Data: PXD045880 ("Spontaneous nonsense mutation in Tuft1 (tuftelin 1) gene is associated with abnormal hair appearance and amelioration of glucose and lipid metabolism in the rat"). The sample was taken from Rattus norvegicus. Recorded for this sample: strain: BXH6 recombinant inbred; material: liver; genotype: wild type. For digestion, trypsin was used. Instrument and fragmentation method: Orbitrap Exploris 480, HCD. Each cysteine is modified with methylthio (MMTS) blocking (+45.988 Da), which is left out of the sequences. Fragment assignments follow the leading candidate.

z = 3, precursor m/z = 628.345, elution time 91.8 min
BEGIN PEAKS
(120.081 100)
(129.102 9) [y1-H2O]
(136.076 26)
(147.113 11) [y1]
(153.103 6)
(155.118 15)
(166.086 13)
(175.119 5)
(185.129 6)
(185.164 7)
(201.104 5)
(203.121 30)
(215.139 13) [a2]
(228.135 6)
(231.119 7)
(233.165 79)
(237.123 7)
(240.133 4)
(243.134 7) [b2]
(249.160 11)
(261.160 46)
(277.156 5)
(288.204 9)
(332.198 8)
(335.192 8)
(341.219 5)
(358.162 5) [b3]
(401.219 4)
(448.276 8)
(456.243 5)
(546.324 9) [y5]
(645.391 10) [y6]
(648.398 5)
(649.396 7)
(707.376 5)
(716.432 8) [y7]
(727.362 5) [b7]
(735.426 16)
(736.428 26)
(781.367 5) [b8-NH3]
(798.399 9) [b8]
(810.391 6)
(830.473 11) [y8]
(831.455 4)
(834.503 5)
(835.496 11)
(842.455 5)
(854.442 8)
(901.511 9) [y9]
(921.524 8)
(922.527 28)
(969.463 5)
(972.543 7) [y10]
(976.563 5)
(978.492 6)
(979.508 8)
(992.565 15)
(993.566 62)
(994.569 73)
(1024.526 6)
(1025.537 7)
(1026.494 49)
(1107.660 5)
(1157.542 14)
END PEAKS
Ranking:
  LEDIANAALAANAVTQVAK [high, 90%]
Mods: none; Molecular formula: C81H139N23O28; Monoisotopic mass: 1882.0160 Da; Intensity explained: 13%; Order not fixed by the main ion series: L1-E2, I4-A7, T15-A18
Another precursor seems to contribute: FLASVSTVLTSK (2+), giving b2 261.16, b3 332.20, y3 335.19, y4 448.28, y7 735.43, y9 921.52, y10 992.57